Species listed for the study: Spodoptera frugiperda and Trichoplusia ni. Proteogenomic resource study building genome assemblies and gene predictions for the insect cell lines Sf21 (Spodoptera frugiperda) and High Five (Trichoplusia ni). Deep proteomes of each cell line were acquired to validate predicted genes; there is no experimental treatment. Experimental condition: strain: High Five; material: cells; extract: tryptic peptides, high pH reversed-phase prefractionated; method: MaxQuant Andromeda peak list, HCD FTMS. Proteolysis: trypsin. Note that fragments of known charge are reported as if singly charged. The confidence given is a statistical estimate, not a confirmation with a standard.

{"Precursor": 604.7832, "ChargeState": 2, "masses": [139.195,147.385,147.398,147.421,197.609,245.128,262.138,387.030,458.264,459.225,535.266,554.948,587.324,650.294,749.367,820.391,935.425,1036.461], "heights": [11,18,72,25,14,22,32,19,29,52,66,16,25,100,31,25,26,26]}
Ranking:
1) ATTDAVN[Deamidated]GMTAR [high]
Molecular formula: C47H81N15O20S; Calculated monoisotopic mass: 1207.5503 Da; Mass error: +1.3 ppm; Cleavages seen: 6 of 11; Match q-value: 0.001; Species: Trichoplusia ni; Order taken from the database: A1-T2, G8-R12
Assigned peaks:
535.266	y5
650.294	y6
749.367	y7
820.391	y8
935.425	y9
1036.461	y10